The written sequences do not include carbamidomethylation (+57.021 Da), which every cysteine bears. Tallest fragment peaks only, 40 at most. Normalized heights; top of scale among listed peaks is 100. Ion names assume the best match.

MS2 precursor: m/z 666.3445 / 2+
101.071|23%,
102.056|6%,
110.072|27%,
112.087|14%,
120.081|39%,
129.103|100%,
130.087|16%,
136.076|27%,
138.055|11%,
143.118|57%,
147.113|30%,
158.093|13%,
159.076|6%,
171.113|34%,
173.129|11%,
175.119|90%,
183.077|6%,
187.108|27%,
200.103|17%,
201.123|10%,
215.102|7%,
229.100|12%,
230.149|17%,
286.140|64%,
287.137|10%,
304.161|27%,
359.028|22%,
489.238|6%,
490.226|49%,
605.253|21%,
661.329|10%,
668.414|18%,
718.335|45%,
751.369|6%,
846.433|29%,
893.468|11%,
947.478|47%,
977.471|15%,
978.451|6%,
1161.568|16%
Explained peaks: y1 at 175.12, y2 at 304.16, y4 at 490.23, y5 at 605.25, y6 at 718.34, y7 at 846.43, y8 at 947.48, y10 at 1161.57, b2 at 171.11, b3 at 286.14, y1-17 at 158.09, y2-17 at 287.14, a2 at 143.12, VT-28 internal at 173.13, VD-28 internal at 187.11, VT internal at 201.12, VD internal at 215.10, TK internal at 230.15, Imm-E at 102.06, Imm-R-17 at 112.09
Peptide call: AVDVTKLDGEER (prob. 99%)
Modified residues: none
Elemental formula: C55H94N16O22
Theoretical neutral mass: 1330.6729 Da
Precursor error: +1.2 ppm
Bond coverage: 9 of 11
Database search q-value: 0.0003
Observed mass: 1330.674 Da
Order not shown by the fragments: A1-V2, G9-E10

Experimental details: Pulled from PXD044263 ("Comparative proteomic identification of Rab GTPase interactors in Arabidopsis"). Species sampled: Arabidopsis thaliana. Recorded for this sample: strain: Col-0; material: roots; treatment: naphthyl acetic acid; dose: 5 µM; time: 3 days after treatment (17 days growth); medium: 0.3x Murashige and Skoog, 1% sucrose, liquid; extract: anti-GFP co-immunoprecipitation of crosslinked microsomes. Digestion: trypsin. Data acquired on Q Exactive.